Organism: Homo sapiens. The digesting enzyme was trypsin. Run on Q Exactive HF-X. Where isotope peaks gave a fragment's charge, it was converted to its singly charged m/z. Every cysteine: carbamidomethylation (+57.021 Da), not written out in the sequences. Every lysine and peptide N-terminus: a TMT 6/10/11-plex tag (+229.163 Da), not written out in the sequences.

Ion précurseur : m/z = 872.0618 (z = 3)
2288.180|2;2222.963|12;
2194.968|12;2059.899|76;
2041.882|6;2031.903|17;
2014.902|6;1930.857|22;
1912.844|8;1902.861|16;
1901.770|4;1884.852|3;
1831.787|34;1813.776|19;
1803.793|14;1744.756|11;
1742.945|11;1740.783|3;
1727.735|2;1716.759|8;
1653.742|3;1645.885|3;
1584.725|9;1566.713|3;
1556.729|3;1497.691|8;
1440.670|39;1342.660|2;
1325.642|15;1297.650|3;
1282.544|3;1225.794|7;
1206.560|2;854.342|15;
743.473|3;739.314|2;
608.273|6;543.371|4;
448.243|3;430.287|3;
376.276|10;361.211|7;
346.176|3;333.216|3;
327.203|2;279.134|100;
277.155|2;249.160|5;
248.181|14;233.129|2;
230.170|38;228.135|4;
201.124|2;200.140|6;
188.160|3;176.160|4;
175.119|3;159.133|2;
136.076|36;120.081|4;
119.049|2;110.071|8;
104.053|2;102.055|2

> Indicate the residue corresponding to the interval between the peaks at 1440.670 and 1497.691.
The residue matching the gap of 57.021 is glycine (G), residue mass 57.021.

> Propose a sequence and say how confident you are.
MSCMDNKDGSCSVEYIPY - 99%

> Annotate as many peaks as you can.
102.055 imm(E), 104.053 imm(M), 136.076 imm(Y), 230.170 whole tag, 249.160 YI-CO internal, 277.155 YI internal, 279.134 y2, 333.216 a1, 361.211 b1, 448.243 b2, 608.273 b3, 739.314 b4, 854.342 b5, 1297.650 a7, 1325.642 b7, 1440.670 b8, 1497.691 b9, 1556.729 a10, 1566.713 b10-H2O, 1584.725 b10, 1716.759 a11, 1727.735 b11-NH3, 1744.756 b11, 1803.793 a12, 1813.776 b12-H2O, 1831.787 b12, 1902.861 a13, 1912.844 b13-H2O, 1930.857 b13, 2031.903 a14, 2041.882 b14-H2O, 2059.899 b14, 2194.968 a15, 2222.963 b15

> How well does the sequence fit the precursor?
The error is +0.4 ppm relative to the theoretical m/z of 872.0614.